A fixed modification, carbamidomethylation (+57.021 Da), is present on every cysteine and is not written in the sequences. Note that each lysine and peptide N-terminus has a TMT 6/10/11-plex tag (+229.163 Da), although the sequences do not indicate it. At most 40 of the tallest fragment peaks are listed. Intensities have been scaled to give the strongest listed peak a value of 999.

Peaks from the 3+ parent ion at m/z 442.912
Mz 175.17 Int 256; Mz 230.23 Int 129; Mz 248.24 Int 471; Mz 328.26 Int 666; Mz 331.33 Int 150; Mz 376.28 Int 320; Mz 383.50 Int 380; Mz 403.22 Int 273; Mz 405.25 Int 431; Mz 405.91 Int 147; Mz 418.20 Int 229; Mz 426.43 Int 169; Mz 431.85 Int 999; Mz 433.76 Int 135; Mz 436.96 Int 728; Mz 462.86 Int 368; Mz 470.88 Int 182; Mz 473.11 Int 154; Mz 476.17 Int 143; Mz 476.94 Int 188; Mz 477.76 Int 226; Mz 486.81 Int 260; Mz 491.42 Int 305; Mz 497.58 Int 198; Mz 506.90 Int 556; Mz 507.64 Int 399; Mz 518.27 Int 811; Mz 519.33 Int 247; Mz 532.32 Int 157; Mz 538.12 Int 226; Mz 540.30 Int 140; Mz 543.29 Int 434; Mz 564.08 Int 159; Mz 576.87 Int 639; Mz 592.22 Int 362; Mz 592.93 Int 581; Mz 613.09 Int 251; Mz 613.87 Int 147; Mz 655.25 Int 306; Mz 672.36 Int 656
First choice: TIVEHDLDR [very high]
Mods: only the fixed ones
Chemical formula: C54[13C]4H96N15[15N]O19
Monoisotopic mass: 1325.7142 Da
Matched intensity: 42%
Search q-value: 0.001
From protein: Calcineurin subunit B (PAPYR_6923, A0ABQ8UJF0)
Residues: 143-151
Peak labels: y1 = 175.17 | y5^2 = 328.26 | b1 = 331.33 | y3 = 403.22 | b5^2 = 405.25 | p-H2O^3 = 436.96 | b6^2 = 462.86 | y4 = 518.27 | b3 = 543.29 | b8^2 = 576.87 | y5 = 655.25 | b4 = 672.36

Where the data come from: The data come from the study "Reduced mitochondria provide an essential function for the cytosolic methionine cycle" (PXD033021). Sample origin: Paratrimastix pyriformis. Recorded for this sample: material: cells; tmt channels: differential centrifugation subcellular fractions (LOPIT). Proteolysis: trypsin. The instrument in this experiment was Orbitrap Fusion; ions were fragmented by CID. Low-resolution MS/MS; allow 0.5 m/z on fragment masses.